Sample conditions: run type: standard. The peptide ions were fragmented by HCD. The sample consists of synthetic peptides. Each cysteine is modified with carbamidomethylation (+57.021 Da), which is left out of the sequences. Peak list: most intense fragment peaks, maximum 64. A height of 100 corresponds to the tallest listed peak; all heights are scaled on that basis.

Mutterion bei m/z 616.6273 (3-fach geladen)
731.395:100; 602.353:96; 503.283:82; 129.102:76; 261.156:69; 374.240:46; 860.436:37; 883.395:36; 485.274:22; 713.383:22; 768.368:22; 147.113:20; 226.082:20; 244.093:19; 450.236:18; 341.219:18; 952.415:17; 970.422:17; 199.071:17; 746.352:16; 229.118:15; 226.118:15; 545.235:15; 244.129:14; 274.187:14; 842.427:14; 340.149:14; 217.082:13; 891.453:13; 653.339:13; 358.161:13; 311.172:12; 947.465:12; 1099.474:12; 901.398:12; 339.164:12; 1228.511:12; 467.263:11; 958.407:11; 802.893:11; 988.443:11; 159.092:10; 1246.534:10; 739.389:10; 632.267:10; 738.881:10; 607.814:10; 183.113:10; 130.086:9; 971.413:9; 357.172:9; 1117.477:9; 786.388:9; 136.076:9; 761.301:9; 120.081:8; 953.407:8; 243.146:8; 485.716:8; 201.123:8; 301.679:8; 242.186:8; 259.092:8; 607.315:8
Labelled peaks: [(129.102, "y1-H2O"), (130.086, "y1-NH3"), (147.113, "y1"), (159.092, "imm(W)"), (199.071, "SE-H2O internal"), (201.123, "EV-CO internal"), (217.082, "SE internal"), (226.082, "b2-H2O"), (229.118, "EV internal"), (242.186, "LK internal"), (243.146, "y2-H2O"), (244.093, "b2"), (244.129, "y2-NH3"), (259.092, "EE internal"), (261.156, "y2"), (301.679, "y5 2+"), (339.164, "b3-H2O"), (340.149, "b3-NH3"), (358.161, "EEV internal"), (374.240, "y3"), (467.263, "b4-H2O"), (485.274, "b4"), (485.716, "b8-H2O 2+"), (503.283, "y4"), (545.235, "KWDD internal"), (602.353, "y5"), (653.339, "b5-H2O"), (713.383, "y6-H2O"), (731.395, "y6"), (746.352, "y12 2+"), (768.368, "b6-H2O"), (802.893, "y13 2+"), (842.427, "y7-H2O"), (860.436, "y7"), (883.395, "b7-H2O"), (901.398, "b7"), (947.465, "y8"), (970.422, "b8-H2O"), (971.413, "b8-NH3"), (988.443, "b8"), (1099.474, "b9-H2O"), (1117.477, "b9"), (1228.511, "b10-H2O"), (1246.534, "b10")]
Candidate: ENLKWDDSEEVEINK (confident)
PTMs: none
Theoretical neutral mass: 1846.8585 Da
Error: +0.9 ppm
Intensity explained: 82%
Bond coverage: 11 of 14
Measured neutral mass: 1846.860 Da
Residues whose order the peaks leave open: E1-N2, W5-D7